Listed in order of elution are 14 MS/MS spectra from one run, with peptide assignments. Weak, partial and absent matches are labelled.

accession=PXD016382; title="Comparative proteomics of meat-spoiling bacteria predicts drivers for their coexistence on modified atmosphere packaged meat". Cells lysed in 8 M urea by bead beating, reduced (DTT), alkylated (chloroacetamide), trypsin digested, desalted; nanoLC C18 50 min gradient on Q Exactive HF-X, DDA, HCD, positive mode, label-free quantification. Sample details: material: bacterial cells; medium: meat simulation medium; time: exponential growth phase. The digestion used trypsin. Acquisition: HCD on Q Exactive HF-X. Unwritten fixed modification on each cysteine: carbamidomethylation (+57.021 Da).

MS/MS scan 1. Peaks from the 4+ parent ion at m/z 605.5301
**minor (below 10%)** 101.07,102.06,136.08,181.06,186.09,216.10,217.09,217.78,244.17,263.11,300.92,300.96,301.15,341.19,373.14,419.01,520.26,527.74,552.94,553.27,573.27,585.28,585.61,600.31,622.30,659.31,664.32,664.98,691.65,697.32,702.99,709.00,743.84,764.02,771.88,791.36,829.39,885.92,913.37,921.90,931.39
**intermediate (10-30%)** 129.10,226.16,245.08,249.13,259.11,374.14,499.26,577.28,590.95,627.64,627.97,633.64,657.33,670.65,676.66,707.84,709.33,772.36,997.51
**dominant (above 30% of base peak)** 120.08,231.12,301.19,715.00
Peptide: EFDEQNNKSDSQPKN(+0.98)GPSDGPK (prob. 99%)
Bond coverage: 15 of 21
Fragment assignments:
- immonium Q, 101.07
- a1, 102.06
- immonium F, 120.08
- y1-H2O, 129.10
- int. SQ, 216.10
- int. DE-CO, 217.09
- y2-H2O, 226.16
- y2, 244.17
- int. DE, 245.08
- a2, 249.13
- b2-H2O, 259.11
- int. FD, 263.11
- int. KN(+0.98)G, 301.15
- y3, 301.19
- int. PKN(+0.98), 341.19
- int. DEQ, 373.14
- b3-H2O, 374.14
- y10²⁺, 499.26
- y16³⁺, 552.94
- y16³⁺ 13C, 553.27
- y21⁴⁺, 573.27
- y17³⁺, 590.95
- y6, 600.31
- y18³⁺, 633.64
- y7, 657.33
- y13²⁺, 664.32
- y19³⁺, 676.66
- y14²⁺, 707.84
- y20³⁺, 715.00
- y21³⁺, 764.02
- y15²⁺, 771.88
- y8, 772.36
- y17²⁺, 885.92
- y10, 997.51

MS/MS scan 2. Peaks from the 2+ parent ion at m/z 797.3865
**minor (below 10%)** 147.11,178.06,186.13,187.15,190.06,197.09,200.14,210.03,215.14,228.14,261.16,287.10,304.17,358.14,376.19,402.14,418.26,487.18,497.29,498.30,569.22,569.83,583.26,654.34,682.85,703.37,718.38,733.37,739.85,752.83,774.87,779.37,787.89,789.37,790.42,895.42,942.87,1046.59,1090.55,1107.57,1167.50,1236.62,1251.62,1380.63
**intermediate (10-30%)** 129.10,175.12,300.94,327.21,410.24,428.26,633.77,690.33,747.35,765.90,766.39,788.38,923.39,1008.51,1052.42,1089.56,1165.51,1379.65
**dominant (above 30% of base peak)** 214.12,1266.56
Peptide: DNGAEVIESKDW(+31.99)AK (prob. 85%)
Bond coverage: 9 of 13
Fragment assignments:
- y1-H2O, 129.10
- y1, 147.11
- y2-H2O, 200.14
- b3, 287.10
- b4, 358.14
- b5, 487.18
- b6-NH3, 569.22
- y11²⁺, 654.34
- y12²⁺, 682.85
- y13²⁺, 739.85
- y6, 766.39
- precursor-H2O²⁺, 788.38
- y7, 895.42
- y8, 1008.51
- y9-H2O, 1089.56
- y9-NH3, 1090.55
- y9, 1107.57
- y10, 1236.62

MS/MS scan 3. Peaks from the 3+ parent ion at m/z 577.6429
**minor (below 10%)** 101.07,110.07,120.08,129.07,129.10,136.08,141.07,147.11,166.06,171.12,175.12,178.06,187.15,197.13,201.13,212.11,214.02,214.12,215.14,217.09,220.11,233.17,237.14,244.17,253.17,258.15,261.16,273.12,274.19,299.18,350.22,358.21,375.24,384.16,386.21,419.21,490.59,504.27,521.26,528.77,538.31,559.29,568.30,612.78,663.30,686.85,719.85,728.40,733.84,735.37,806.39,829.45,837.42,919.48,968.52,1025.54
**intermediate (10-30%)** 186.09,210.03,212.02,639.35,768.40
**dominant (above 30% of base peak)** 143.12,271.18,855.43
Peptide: IFPNGDEKTPNEAGLK picked at isotope +1 (prob. 60%)
Fragment assignments:
- immonium F, 120.08
- y1-H2O, 129.10
- y1, 147.11
- a2, 233.17
- b2, 261.16
- b3, 358.21
- y14³⁺, 490.59
- y13²⁺, 686.85
- y7, 728.40
- y14²⁺, 735.37
- y8, 829.45

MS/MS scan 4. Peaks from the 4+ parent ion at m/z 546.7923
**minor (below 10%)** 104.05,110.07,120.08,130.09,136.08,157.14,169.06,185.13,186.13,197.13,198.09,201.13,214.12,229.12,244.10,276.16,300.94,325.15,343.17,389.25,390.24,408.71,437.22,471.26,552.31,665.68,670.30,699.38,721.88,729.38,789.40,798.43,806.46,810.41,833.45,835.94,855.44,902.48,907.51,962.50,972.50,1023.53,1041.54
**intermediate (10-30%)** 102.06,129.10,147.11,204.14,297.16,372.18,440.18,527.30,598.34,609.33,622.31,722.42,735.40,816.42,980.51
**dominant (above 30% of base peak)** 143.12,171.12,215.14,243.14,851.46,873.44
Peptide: AVEGGVDIKEVNVGSMAHSVGK picked at isotope +1 (prob. 99%)
Bond coverage: 12 of 21
Fragment assignments:
- immonium E, 102.06
- immonium M, 104.05
- immonium H, 110.07
- y1-H2O, 129.10
- y1-NH3, 130.09
- a2, 143.12
- y1, 147.11
- b2, 171.12
- y2-H2O, 186.13
- int. VE-CO, 201.13
- y2, 204.14
- int. VN, 214.12
- int. VE, 229.12
- int. EGG, 244.10
- int. EVN-H2O, 325.15
- int. EVN, 343.17
- y4, 390.24
- y8²⁺, 408.71
- y9²⁺, 437.22
- int. KEVN, 471.26
- y5, 527.30
- y6, 598.34
- y14²⁺, 721.88
- y7, 729.38
- y8, 816.42
- y16²⁺, 835.94
- y9, 873.44
- y10, 972.50

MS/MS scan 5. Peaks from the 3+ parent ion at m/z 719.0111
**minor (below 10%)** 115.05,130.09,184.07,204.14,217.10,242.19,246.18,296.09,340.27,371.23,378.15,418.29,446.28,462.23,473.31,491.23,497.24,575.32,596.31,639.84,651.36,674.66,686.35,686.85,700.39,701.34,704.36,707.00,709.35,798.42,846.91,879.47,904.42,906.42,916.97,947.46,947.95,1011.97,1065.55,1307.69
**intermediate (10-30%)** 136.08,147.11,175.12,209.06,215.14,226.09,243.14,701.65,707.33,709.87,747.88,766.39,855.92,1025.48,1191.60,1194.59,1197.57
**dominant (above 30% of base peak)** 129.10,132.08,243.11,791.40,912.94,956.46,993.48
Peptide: NQSNESSEELIWENYRR picked at isotope +1 (prob. 99%)
Bond coverage: 10 of 16
Fragment assignments:
- immonium Y, 136.08
- y1, 175.12
- int. EL-CO, 215.14
- b2-NH3, 226.09
- b2, 243.11
- int. EL, 243.14
- y6²⁺, 462.23
- y8²⁺, 575.32
- y9²⁺, 639.84
- y10²⁺, 704.36
- y11²⁺, 747.88
- y12²⁺, 791.40
- y13-H2O²⁺, 846.91
- y13²⁺, 855.92
- y14-NH3²⁺, 904.42
- y14²⁺, 912.94
- y15-H2O²⁺, 947.46
- y15-NH3²⁺, 947.95
- y15²⁺, 956.46
- y16-NH3²⁺, 1011.97

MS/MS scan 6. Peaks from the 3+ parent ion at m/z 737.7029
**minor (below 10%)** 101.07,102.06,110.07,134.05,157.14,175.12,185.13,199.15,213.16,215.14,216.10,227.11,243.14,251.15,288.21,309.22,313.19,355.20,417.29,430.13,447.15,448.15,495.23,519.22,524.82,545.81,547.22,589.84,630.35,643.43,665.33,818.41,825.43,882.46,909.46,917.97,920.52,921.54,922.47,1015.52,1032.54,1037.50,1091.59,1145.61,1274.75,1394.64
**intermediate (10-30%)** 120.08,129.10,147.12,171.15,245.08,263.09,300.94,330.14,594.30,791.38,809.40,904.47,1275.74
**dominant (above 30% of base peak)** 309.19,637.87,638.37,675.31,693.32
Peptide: HLEDVSQLDDNQKLQALED picked at isotope +1 (prob. 90%)
Bond coverage: 11 of 18
Fragment assignments:
- immonium Q, 101.07
- immonium E, 102.06
- immonium H, 110.07
- y1, 134.05
- y2-H2O, 245.08
- b2, 251.15
- y2, 263.09
- b4, 495.23
- b5, 594.30
- b7-H2O, 791.38
- b7, 809.40
- b14²⁺, 818.41
- b8-H2O, 904.47
- b16-NH3²⁺, 909.46
- b16²⁺, 917.97
- b8, 922.47
- b9, 1037.50
- b12, 1394.64

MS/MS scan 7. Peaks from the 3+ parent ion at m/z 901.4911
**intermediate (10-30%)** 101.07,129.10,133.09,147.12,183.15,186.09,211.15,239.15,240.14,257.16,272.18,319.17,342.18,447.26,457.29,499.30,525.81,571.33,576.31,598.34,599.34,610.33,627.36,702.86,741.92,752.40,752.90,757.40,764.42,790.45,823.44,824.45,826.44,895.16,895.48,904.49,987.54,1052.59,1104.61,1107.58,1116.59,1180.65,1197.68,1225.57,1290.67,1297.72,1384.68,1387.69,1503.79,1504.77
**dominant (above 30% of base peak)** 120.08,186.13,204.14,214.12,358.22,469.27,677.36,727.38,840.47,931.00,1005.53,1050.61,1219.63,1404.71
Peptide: NVQKQEIPLFVNADVTNITEKDGK picked at isotope +2 (prob. 99%)
Bond coverage: 21 of 23
Fragment assignments:
- immonium Q, 101.07
- immonium F, 120.08
- y1-H2O, 129.10
- y1, 147.12
- int. IP-CO, 183.15
- int. NA, 186.09
- a2, 186.13
- y2, 204.14
- int. IP, 211.15
- b2, 214.12
- int. QK, 257.16
- y3, 319.17
- b3, 342.18
- int. PLF, 358.22
- y4, 447.26
- int. PLFV, 457.29
- b8²⁺, 469.27
- int. KQEI, 499.30
- b9²⁺, 525.81
- int. PLFVN, 571.33
- y5, 576.31
- b5, 598.34
- b10²⁺, 599.34
- y11²⁺, 610.33
- y6, 677.36
- y13²⁺, 702.86
- b6, 727.38
- y14²⁺, 752.40
- y14²⁺ 13C, 752.90
- y7, 790.45
- b7-NH3, 823.44
- b7-NH3 13C, 824.45
- b7, 840.47
- precursor-NH3³⁺, 895.16
- precursor-NH3³⁺ 13C, 895.48
- y8, 904.49
- y17²⁺, 931.00
- y18²⁺, 987.54
- y9, 1005.53
- b9, 1050.61
- y10, 1104.61
- y20-NH3²⁺, 1107.58
- b10-NH3, 1180.65
- b10, 1197.68
- y11, 1219.63
- y12, 1290.67
- y13-NH3, 1387.69
- y13, 1404.71
- y14, 1503.79

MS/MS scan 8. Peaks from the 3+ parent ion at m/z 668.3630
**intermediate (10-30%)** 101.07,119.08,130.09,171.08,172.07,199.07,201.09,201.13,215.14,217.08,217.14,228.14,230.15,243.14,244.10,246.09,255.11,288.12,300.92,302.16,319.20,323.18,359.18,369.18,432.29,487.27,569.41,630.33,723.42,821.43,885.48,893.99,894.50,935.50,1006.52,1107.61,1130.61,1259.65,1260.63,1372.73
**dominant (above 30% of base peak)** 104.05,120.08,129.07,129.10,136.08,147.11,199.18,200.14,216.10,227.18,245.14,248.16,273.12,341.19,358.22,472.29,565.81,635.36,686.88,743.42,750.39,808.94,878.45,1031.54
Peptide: TNGLMLLEVGNHYQLATK picked at isotope +1 (prob. 99%)
Bond coverage: 12 of 17
Fragment assignments:
- immonium Q, 101.07
- immonium M, 104.05
- y1-H2O, 129.10
- y1-NH3, 130.09
- immonium Y, 136.08
- y1, 147.11
- int. NG, 172.07
- b2-NH3, 199.07
- int. LL-CO, 199.18
- int. LE-CO, 215.14
- b2, 216.10
- int. LM-CO, 217.14
- int. LL, 227.18
- y2-H2O, 230.15
- int. LE, 243.14
- int. LM, 245.14
- y2, 248.16
- b3-H2O, 255.11
- b3, 273.12
- int. GLM, 302.16
- y3, 319.20
- b4-NH3, 369.18
- y4, 432.29
- int. MLLE, 487.27
- y10²⁺, 565.81
- b6, 630.33
- y12²⁺, 686.88
- y6, 723.42
- b7, 743.42
- y14²⁺, 808.94
- y16-NH3²⁺, 885.48
- y16²⁺, 893.99
- y9, 1031.54
- y10, 1130.61
- y11, 1259.65
- y12, 1372.73

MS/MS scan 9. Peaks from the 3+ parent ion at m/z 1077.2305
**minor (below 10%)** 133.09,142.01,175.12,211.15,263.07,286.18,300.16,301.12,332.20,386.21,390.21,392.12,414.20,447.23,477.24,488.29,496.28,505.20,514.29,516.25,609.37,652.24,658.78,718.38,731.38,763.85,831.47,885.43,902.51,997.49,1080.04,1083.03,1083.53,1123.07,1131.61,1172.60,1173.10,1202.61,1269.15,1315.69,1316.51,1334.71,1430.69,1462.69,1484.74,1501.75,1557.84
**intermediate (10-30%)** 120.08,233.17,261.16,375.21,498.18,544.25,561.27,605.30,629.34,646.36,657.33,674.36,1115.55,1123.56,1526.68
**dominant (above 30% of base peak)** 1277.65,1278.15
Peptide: FLADNIPIVSSDN(+0.98)FHGGQIATQALIQSGGEK picked at isotope +1 (prob. 85%)
Bond coverage: 16 of 30
Fragment assignments:
- immonium F, 120.08
- int. IP, 211.15
- a2, 233.17
- b2, 261.16
- int. IAT, 286.18
- int. LAD, 300.16
- int. ADN, 301.12
- b3, 332.20
- int. IQSG, 386.21
- y4, 390.21
- int. LADN, 414.20
- b4, 447.23
- y5, 477.24
- b5-NH3, 544.25
- b5, 561.27
- y6, 605.30
- a6, 646.36
- b6-NH3, 657.33
- b6, 674.36
- y7, 718.38
- y8, 831.47
- y9, 902.51
- y21²⁺, 1080.04
- y22²⁺, 1123.56
- y11, 1131.61
- y23²⁺, 1173.10
- y25-H2O²⁺, 1269.15
- y25²⁺, 1278.15
- y26²⁺, 1334.71
- y29²⁺, 1484.74
- y16, 1557.84

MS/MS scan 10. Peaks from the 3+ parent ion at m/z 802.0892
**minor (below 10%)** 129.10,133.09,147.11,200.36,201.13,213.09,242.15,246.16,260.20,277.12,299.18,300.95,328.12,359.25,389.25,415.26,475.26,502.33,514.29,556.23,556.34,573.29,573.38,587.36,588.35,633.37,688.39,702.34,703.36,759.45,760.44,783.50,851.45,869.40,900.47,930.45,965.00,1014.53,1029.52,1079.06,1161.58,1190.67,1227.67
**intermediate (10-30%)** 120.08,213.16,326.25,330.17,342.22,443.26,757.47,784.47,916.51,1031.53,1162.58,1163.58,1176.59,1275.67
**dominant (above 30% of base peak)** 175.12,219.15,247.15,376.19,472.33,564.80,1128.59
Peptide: VFEVLDSKEEVPDDLDALELK picked at isotope +1 (prob. 99%)
Bond coverage: 13 of 20
Fragment assignments:
- immonium F, 120.08
- y1-H2O, 129.10
- y1, 147.11
- int. PD, 213.09
- int. VL, 213.16
- a2, 219.15
- b2, 247.15
- y2, 260.20
- int. FE, 277.12
- int. PDD, 328.12
- b3, 376.19
- y3, 389.25
- b4, 475.26
- y4, 502.33
- int. PDDLD, 556.23
- y5-NH3, 556.34
- y10²⁺, 564.80
- b5, 588.35
- y6, 688.39
- y8, 916.51
- y17²⁺, 965.00
- y18²⁺, 1014.53
- b9-H2O, 1029.52
- y9, 1031.53
- y19²⁺, 1079.06
- y10, 1128.59
- b10, 1176.59
- y11, 1227.67
- b11, 1275.67

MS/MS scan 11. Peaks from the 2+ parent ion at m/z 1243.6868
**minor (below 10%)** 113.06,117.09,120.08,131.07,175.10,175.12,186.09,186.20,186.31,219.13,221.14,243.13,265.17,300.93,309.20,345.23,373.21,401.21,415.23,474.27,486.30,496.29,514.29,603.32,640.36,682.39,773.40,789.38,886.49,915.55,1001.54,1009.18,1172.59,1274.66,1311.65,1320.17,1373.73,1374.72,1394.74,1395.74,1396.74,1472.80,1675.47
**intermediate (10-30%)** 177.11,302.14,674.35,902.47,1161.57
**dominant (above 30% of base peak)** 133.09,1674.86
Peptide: ALRAIERSDVVLCVLDAEEGIR picked at isotope +2 (prob. 99%)
Bond coverage: 13 of 21
Fragment assignments:
- y1, 175.12
- int. SDV, 302.14
- y3, 345.23
- int. SDVV, 401.21
- y4, 474.27
- y5, 603.32
- y6, 674.35
- y7, 789.38
- y8, 902.47
- y9, 1001.54
- y10, 1161.57
- y11, 1274.66
- y12, 1373.73
- y13, 1472.80
- y15, 1674.86

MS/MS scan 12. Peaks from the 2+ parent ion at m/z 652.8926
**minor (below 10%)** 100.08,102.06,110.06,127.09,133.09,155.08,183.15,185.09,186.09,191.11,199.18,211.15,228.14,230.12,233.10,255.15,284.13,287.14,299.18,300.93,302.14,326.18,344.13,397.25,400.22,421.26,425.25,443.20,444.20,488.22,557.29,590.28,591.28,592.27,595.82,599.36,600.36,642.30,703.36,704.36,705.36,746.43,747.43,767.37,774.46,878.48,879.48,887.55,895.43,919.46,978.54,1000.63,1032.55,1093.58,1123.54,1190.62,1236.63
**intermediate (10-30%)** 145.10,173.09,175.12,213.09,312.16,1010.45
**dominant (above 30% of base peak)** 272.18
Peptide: KGGFLLGTIIGGTA (prob. 55%)
Fragment assignments:
- y2-H2O, 173.09
- y2, 191.11
- y3-H2O, 230.12
- y4-H2O, 287.14
- y5-H2O, 400.22
- b6-NH3, 599.36
- b8, 774.46
- b9, 887.55
- b10, 1000.63

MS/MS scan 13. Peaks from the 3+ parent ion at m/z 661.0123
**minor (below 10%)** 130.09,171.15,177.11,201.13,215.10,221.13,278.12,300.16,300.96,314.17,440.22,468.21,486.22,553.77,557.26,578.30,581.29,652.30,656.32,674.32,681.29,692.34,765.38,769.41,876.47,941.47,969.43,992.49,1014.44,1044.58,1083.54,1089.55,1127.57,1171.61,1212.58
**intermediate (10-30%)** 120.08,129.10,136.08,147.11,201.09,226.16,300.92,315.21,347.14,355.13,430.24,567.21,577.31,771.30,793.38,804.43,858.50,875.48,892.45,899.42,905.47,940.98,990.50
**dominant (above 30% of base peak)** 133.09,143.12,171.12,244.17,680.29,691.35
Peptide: VAEQDLIVVDALNFDAPK, carrying an aluminium ion in place of three protons (+23.958 Da) at an undetermined site (prob. 90%)
Fragment assignments:
- immonium F, 120.08
- y1-H2O, 129.10
- y1-NH3, 130.09
- a2, 143.12
- y1, 147.11
- b2, 171.12
- int. AE, 201.09
- int. VD, 215.10
- y2-H2O, 226.16
- y2, 244.17
- b3, 300.16
- int. VVD, 314.17
- y3, 315.21
- y4, 430.24
- b5, 567.21
- y5, 577.31
- a6, 652.30
- y6-NH3, 674.32
- b6, 680.29
- y6, 691.35
- b7, 793.38
- y7, 804.43
- y8, 875.48
- b8, 892.45
- y17²⁺, 941.47
- y9, 990.50
- y11-NH3, 1171.61

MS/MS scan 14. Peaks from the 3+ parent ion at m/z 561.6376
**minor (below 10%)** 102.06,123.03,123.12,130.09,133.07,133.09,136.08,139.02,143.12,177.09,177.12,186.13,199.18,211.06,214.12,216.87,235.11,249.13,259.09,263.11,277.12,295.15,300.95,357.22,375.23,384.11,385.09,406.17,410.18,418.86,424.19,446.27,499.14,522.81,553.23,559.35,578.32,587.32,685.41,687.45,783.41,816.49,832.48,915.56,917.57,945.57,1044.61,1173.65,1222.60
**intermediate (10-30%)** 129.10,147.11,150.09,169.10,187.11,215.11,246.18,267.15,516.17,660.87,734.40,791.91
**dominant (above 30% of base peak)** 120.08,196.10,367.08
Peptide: VDFFEEVEKLAEVK picked at isotope +1 (prob. 99%)
Bond coverage: 13 of 13
Fragment assignments:
- immonium E, 102.06
- immonium F, 120.08
- y1-H2O, 129.10
- y1-NH3, 130.09
- y1, 147.11
- a2, 187.11
- b2, 215.11
- y2, 246.18
- y3-H2O, 357.22
- y3, 375.23
- int. FEE, 406.17
- int. DFF, 410.18
- int. FFE, 424.19
- y4, 446.27
- y9²⁺, 522.81
- int. FFEE, 553.23
- y5, 559.35
- y10-H2O²⁺, 578.32
- y10²⁺, 587.32
- y11²⁺, 660.87
- y6, 687.45
- y12²⁺, 734.40
- y13-NH3²⁺, 783.41
- y13²⁺, 791.91
- y7, 816.49
- y8, 915.56
- y9, 1044.61
- y10, 1173.65